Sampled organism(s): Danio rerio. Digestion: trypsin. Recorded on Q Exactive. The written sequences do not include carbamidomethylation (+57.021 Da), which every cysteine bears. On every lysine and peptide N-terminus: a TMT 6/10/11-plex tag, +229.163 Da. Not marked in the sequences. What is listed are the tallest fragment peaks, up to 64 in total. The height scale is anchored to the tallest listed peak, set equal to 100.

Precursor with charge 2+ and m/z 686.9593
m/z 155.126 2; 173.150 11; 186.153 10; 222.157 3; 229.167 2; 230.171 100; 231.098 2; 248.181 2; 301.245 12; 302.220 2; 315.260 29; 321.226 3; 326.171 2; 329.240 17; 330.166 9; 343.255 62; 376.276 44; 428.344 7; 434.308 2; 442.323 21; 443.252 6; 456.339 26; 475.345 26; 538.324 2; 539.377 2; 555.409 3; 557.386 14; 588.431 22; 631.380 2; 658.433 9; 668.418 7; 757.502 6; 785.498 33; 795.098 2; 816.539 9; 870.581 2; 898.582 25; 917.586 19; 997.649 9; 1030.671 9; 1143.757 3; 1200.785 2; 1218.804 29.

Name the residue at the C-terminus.
Lysine, i.e. K.

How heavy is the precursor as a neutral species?
The calculation (m/z − 1.00728) × 2 returns 1371.904 Da.

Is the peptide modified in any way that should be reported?
No reportable modification.

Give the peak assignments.
376.276 y(1), 475.345 y(2), 588.431 y(3), 816.539 y(5), 917.586 y(6), 1030.671 y(7), 343.255 b(1), 456.339 b(2), 557.386 b(3), 785.498 b(5), 898.582 b(6), 997.649 b(7), 539.377 b(3)-H2O, 668.418 b(4)-H2O, 315.260 a(1), 428.344 a(2), 757.502 a(5), 870.581 a(6), 231.098 internal TE, 330.166 internal TEV, 443.252 internal ITEV, 230.171 intact tag

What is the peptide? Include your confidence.
1. LITEVLVK: 99%

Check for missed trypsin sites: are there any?
Missed sites: 0.

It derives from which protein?
Myoglobin (mb, Q6VN46), residues 102 to 109.